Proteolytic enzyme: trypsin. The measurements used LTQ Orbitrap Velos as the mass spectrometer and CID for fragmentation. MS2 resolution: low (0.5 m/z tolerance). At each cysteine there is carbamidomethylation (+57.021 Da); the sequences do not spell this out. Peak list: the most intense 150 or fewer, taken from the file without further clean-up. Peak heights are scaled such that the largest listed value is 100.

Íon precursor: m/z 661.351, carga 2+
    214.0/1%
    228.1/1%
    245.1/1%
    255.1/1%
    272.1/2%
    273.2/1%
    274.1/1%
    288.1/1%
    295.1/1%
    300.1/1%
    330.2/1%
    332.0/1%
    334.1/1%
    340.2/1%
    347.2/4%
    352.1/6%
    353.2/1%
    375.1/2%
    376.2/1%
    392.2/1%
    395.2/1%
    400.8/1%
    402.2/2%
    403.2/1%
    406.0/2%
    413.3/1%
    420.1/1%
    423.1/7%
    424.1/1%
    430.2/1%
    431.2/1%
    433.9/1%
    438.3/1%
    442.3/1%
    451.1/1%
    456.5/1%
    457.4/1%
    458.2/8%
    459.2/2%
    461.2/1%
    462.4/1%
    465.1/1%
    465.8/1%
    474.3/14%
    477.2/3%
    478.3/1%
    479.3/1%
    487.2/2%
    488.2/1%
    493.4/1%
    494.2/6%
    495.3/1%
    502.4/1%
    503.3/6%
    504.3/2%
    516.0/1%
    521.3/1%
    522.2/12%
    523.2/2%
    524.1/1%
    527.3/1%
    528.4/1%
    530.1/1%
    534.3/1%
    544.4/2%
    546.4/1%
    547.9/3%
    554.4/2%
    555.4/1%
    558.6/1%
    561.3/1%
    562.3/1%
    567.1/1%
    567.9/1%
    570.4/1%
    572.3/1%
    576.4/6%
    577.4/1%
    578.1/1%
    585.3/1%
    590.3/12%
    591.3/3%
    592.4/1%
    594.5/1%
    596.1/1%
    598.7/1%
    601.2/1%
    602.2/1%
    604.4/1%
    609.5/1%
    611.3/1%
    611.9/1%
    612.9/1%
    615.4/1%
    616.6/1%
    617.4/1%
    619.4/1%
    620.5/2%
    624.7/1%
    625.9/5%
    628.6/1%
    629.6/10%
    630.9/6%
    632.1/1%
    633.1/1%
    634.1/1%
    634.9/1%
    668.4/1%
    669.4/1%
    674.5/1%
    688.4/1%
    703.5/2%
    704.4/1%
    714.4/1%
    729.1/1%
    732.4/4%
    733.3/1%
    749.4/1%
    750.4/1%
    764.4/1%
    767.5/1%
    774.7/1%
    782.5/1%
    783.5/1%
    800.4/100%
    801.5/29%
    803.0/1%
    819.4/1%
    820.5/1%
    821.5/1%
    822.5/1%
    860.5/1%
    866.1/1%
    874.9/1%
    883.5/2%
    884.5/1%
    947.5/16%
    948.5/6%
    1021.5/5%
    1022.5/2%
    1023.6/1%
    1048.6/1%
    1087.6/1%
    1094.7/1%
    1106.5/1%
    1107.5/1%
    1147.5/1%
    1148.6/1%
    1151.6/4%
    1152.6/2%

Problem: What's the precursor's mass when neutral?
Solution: From (m/z − 1.00728) × 2 we get 1320.687 Da.

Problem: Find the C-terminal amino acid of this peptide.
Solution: Arginine, written R.

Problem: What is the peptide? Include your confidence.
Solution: AVGFM(+15.99)PLSTQVR 0.99

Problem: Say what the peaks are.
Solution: 347.2 (a4), 375.1 (b4), 376.2 (b4 iso1), 402.2 (y3), 403.2 (y3 iso1), 474.3 (y8(2+)), 494.2 (a5), 503.3 (y4), 504.3 (y4 iso1), 522.2 (b5), 523.2 (b5 iso1), 547.9 (y9(2+)), 576.4 (y10(2+)), 590.3 (y5), 625.9 (y11(2+)), 703.5 (y6), 704.4 (y6 iso1), 732.4 (b7), 733.3 (b7 iso1), 800.4 (y7), 801.5 (y7 iso1), 947.5 (y8), 948.5 (y8 iso1), 1151.6 (y10), 1152.6 (y10 iso1)

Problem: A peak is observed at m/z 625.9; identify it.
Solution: For m/z 625.9, the assignment is y11(2+): the last 11 residues (VGFMPLSTQVR), charge 2+.

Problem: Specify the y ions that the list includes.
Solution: y3, y4, y5, y6, y7, y8, y9, y10 and y11.

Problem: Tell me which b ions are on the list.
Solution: b4, b5 and b7.